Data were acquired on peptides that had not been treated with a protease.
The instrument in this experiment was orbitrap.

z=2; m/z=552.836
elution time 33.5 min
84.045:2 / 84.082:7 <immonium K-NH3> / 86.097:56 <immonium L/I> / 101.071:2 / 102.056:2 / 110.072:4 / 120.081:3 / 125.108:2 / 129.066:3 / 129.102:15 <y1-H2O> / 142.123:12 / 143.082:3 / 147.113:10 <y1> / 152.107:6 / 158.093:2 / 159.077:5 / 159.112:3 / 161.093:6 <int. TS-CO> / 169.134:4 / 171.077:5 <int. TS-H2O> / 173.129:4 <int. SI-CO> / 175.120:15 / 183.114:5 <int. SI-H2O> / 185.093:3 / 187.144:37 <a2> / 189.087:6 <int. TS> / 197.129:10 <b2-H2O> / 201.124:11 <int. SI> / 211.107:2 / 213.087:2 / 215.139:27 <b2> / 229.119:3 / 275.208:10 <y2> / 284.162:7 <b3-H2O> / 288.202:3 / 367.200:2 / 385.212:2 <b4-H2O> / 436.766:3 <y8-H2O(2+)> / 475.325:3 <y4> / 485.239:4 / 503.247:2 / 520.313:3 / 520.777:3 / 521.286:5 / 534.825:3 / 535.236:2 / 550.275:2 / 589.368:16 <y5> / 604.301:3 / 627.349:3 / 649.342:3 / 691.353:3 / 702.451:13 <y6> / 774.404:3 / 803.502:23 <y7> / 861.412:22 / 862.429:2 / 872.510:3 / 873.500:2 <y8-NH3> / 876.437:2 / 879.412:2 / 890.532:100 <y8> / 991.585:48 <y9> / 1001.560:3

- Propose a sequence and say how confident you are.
  LTSTINSIKK - 99%

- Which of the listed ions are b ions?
  b2.

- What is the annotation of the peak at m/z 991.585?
  m/z 991.585 = y9; the last 9 residues (TSTINSIKK), charge 1+.

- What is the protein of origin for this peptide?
  Unconventional myosin-Va (MYO5A, Q9Y4I1), residues 1533 to 1542.

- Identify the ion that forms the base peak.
  The signal at m/z 890.532 corresponds to y8, namely the last 8 residues (STINSIKK), charge 1+.